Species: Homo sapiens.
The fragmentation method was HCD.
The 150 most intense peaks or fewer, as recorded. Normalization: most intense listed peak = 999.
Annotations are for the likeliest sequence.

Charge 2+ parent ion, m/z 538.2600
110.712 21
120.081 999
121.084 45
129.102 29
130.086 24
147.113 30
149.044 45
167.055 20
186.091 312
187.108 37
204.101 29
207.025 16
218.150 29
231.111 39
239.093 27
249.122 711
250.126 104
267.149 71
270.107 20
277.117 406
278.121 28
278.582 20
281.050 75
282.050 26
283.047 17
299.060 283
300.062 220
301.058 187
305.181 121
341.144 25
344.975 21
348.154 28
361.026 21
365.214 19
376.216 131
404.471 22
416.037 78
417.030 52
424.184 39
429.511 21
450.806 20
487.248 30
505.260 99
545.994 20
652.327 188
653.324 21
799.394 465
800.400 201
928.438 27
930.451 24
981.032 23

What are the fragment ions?
imm(F) (120.081) | imm(F) isotope (121.084) | y1-H2O (129.102) | y1-NH3 (130.086) | y1 (147.113) | y2 (218.150) | a2 (249.122) | a2 isotope (250.126) | b2 (277.117) | b2 isotope (278.121) | y3 (305.181) | internal-FEA (348.154) | y4 (376.216) | b3 (424.184) | y5-H2O (487.248) | y5 (505.260) | y6 (652.327) | y7 (799.394) | y7 isotope (800.400) | y8 (928.438)

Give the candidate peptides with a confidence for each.
FEFFEASAK
Certainty: 90%

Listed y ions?
y1, y2, y3, y4, y5, y6, y7 and y8.